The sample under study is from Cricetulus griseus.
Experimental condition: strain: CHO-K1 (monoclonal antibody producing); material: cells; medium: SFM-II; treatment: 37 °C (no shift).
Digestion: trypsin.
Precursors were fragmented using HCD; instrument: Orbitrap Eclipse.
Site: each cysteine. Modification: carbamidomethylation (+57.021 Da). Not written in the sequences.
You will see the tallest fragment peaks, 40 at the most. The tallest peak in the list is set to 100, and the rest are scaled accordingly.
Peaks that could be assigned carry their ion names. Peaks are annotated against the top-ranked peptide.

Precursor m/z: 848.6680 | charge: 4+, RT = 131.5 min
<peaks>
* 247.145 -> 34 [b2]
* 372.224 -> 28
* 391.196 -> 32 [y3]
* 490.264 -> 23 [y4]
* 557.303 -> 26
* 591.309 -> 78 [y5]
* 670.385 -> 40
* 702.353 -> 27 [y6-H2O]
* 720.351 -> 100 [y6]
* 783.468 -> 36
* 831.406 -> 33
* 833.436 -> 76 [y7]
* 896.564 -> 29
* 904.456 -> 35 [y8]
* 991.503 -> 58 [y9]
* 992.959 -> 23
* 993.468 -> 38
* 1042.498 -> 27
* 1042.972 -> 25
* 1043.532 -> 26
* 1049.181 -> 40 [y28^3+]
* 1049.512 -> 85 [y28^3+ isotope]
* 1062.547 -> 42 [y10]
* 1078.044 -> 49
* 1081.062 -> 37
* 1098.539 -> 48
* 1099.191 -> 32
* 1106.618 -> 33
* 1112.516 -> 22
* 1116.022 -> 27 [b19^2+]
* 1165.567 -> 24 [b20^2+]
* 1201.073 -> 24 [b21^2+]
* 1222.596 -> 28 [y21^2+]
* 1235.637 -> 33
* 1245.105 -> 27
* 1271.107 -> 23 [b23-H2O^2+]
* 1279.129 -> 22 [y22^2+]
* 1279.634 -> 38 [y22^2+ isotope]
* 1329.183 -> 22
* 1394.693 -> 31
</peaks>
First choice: VFDSGVMVIELQTHREEEMVASALETVSER, probable
PTMs: none
Elemental formula: C144H235N39O51S2
Calculated monoisotopic mass: 3390.6436 Da
Precursor error: -0.2 ppm
Share of listed intensity explained: 55%
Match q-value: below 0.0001
Stretches of unproven order: V1-F2, D3-V8, E10-M19, S28-R30